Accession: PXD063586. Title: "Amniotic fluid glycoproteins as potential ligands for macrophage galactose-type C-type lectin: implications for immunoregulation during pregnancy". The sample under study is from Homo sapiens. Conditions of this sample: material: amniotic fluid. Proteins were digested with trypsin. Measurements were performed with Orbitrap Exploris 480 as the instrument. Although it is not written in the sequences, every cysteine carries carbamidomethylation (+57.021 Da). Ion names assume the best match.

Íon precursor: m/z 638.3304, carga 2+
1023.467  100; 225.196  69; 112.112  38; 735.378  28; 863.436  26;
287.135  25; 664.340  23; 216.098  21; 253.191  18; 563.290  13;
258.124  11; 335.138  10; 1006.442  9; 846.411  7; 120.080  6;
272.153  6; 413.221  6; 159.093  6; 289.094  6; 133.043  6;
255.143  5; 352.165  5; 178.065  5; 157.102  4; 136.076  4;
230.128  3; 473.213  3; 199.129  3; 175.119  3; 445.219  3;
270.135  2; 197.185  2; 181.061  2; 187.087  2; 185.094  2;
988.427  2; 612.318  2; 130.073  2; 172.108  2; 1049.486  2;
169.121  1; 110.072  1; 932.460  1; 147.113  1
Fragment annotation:
* 175.12 = y1
* 563.29 = y5
* 664.34 = y6
* 735.38 = y7
* 863.44 = y8
* 1023.47 = y9
* 253.19 = b2
* 413.22 = b3
* 612.32 = b5
* 255.14 = y2-NH3
* 846.41 = y8-NH3
* 1006.44 = y9-NH3
* 112.11 = a1
* 225.20 = a2
* 185.09 = internal SP
* 289.09 = internal CQ
* 120.08 = imm F
* 133.04 = imm C(cam)
Assignment: (+26.02)-LICQATGFSPR
Posterior probability: 85%
Mods: an acetaldehyde adduct on the N-terminus; Monoisotopic mass: 1274.6441 Da; Mass error: +1.6 ppm; Share of listed intensity explained: 74%; Bonds covered: 6 of 10; Precursor neutral mass: 1274.646 Da; Order not fixed by the main ion series: L1-I2, G7-P10